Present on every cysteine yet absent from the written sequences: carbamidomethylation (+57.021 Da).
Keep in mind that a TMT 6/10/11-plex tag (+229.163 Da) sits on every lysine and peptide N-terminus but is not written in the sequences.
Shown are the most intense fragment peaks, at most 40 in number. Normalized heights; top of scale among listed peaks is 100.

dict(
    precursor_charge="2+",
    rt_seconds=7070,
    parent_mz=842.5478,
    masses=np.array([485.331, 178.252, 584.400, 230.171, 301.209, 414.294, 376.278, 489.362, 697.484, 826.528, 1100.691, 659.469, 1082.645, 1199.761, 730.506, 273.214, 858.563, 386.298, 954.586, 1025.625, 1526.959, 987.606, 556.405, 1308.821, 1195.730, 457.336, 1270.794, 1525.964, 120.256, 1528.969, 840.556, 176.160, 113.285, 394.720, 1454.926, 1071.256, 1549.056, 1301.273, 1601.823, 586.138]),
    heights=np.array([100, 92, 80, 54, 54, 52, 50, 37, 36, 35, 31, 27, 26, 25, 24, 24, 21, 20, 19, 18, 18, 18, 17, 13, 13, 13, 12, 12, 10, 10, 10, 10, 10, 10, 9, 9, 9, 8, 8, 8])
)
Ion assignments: y1+ +K at 376.278, y2+ +I at 489.362, y4+ +GL at 659.469, y5+ +A at 730.506, y6+ +Q at 858.563, y7+ +E at 987.606, y8+ +L at 1100.691, y9+ +V at 1199.761, y10+ +A at 1270.794, b1+ +A at 301.209, b2+ +L at 414.294, b3+ +A at 485.331, b4+ +V at 584.400, b5+ +L at 697.484, b6+ +E at 826.528, b7+ +Q at 954.586, b8+ +A at 1025.625, b9+ +G at 1082.645, b10+ +L at 1195.730, b11+ +I at 1308.821, a1+ at 273.214, a2+ at 386.298, a3+ at 457.336, a4+ at 556.405, cleaved tag at 230.171
Proposed peptide: ALAVLEQAGLIK - 99%
Elemental formula: C72[13C]8H140N16[15N]2O20
Cleavages seen: 11 of 11
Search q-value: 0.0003
Source protein: Lipoprotein (Dhaf_1485, B8FP12)
Organism: Desulfitobacterium hafniense
Order taken from the database: none

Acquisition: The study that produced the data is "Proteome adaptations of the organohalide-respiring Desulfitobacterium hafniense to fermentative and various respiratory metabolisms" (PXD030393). The material is from Desulfitobacterium hafniense DCB-2. Conditions of this sample: strain: DCB-2; material: cells; extract: OFF-Gel peptide fraction; fraction: 03. Proteins were digested with trypsin. Which instrument and fragmentation? Orbitrap Fusion Lumos and HCD.